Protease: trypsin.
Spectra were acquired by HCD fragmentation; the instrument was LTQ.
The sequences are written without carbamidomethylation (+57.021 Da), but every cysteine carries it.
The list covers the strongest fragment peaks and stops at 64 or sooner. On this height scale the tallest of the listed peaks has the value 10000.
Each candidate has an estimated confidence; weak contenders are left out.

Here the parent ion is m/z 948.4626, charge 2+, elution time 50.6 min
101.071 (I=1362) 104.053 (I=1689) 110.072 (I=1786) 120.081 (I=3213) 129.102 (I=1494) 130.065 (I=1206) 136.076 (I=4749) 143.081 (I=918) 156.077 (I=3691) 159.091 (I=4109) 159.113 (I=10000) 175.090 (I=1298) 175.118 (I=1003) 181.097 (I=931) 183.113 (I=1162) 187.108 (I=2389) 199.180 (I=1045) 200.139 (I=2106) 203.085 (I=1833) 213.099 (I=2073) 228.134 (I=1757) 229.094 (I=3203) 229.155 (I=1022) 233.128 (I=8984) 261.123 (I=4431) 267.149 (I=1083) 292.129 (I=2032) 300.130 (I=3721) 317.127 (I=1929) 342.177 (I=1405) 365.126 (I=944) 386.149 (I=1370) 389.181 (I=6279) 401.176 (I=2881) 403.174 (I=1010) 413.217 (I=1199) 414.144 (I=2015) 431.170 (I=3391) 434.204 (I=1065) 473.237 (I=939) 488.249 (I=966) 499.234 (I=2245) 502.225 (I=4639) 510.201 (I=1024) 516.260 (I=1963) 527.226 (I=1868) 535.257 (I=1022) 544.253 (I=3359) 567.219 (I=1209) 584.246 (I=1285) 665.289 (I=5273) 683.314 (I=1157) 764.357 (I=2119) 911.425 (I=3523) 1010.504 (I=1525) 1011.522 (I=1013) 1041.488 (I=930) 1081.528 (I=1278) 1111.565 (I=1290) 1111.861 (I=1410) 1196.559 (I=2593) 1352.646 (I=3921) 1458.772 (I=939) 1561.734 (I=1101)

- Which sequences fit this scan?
  1) MANNLGVDAVFVYTTSGH, probability 90%

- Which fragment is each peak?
  104.053,Imm-M
110.072,Imm-H
120.081,Imm-F
136.076,Imm-Y
156.077,y1
175.090,a2
200.139,internal NL-28
203.085,b2
213.099,y2
228.134,internal NL
229.094,internal NN
300.130,y3
317.127,b3
342.177,internal NNL
401.176,y4
403.174,a4
413.217,internal ANNL
414.144,b4-17
431.170,b4
502.225,y5
516.260,a5
527.226,b5-17
544.253,b5
584.246,b6-17
665.289,y6
683.314,b7-17
764.357,y7
911.425,y8
1081.528,y10
1196.559,y11
1352.646,y13